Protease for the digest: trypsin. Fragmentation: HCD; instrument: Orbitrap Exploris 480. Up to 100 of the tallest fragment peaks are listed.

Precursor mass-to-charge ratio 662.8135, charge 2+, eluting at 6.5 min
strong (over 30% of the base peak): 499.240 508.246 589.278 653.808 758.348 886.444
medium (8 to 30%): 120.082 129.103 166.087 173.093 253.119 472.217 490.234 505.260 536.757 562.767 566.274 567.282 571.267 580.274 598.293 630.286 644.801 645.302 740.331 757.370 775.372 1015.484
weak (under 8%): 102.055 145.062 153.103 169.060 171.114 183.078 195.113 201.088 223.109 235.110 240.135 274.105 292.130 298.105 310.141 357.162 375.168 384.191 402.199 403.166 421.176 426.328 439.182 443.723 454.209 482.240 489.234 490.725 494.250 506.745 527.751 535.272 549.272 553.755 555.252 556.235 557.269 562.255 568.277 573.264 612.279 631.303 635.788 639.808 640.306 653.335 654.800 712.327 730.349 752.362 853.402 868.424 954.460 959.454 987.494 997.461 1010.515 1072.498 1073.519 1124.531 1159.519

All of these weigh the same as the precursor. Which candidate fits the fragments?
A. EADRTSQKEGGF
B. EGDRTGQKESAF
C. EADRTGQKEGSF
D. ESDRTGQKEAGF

Answer C: EADRTGQKEGSF.

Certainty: 0.99
Annotation: 166.087 [y1]; 253.119 [y2]; 310.141 [y3]; 439.182 [y4]; 567.282 [y5]; 752.362 [y7]; 853.402 [y8]; 505.260 [y9 2+]; 1124.531 [y10]; 562.767 [y10 2+]; 598.293 [y11 2+]; 201.088 [b2]; 472.217 [b4]; 573.264 [b5]; 630.286 [b6]; 758.348 [b7]; 886.444 [b8]; 443.723 [b8 2+]; 1015.484 [b9]; 508.246 [b9 2+]; 1072.498 [b10]; 536.757 [b10 2+]; 580.274 [b11 2+]; 235.110 [y2-H2O]; 292.130 [y3-H2O]; 421.176 [y4-H2O]; 549.272 [y5-H2O]; 589.278 [y11-H2O 2+]; 183.078 [b2-H2O]; 298.105 [b3-H2O]; 454.209 [b4-H2O]; 555.252 [b5-H2O]; 556.235 [b5-NH3]; 612.279 [b6-H2O]; 740.331 [b7-H2O]; 868.424 [b8-H2O]; 997.461 [b9-H2O]; 499.240 [b9-H2O 2+]; 527.751 [b10-H2O 2+]; 571.267 [b11-H2O 2+]; 102.055 [a1]; 173.093 [a2]; 730.349 [a7]; 987.494 [a9]; 653.808 [prec-H2O 2+]; 145.062 [internal GS]; 274.105 [internal EGS]; 402.199 [internal KEGS]; 120.082 [Imm-F]